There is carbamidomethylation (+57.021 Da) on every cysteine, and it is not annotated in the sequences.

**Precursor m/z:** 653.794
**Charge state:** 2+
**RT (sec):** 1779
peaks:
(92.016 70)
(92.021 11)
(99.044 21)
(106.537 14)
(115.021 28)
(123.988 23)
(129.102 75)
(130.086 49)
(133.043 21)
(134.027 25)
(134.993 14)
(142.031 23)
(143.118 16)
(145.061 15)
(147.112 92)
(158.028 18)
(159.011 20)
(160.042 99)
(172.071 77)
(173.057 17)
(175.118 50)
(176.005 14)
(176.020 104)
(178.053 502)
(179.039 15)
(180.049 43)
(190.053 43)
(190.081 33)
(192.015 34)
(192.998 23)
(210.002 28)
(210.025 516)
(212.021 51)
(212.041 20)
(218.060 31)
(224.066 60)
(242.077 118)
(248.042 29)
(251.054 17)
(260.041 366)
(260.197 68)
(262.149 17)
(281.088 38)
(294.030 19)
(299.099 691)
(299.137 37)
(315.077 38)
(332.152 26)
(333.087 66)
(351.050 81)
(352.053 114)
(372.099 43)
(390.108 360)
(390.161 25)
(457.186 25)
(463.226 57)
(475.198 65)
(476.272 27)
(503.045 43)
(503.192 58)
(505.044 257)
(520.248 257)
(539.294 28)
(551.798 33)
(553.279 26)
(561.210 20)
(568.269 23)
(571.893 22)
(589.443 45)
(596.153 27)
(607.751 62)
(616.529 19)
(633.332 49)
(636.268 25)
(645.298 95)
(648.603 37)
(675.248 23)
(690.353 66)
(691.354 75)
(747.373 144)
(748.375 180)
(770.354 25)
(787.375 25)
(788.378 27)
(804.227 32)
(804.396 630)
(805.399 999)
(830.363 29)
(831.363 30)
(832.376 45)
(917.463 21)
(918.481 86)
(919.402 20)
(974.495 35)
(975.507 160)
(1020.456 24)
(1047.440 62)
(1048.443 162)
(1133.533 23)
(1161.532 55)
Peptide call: (fo)-GSCGIGGGIGGGSSR, 80%; GS(fo)CGIGGGIGGGSSR, 5%
These differ only in where the modification sits.
Neutral mass: 1305.573 Da
Annotation for the leading candidate: {"133.043": "imm. C(cam)", "145.061": "a2", "172.071": "internal GGG", "173.057": "b2", "175.118": "y1", "262.149": "y2", "315.077": "b3-H2O", "333.087": "b3", "372.099": "b4-H2O", "390.108": "b4", "463.226": "y5", "475.198": "a5", "503.192": "b5", "520.248": "y6", "633.332": "y7", "690.353": "y8", "747.373": "y9", "787.375": "y10-NH3", "804.396": "y10", "974.495": "y12"}

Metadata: The sample was taken from Mus musculus. Sample conditions: material: keratinocytes; genotype: Cre-inducible TurboID-MAP3K1 transgenic. Digestion was done with trypsin. Instrument and fragmentation method: Orbitrap Eclipse, HCD.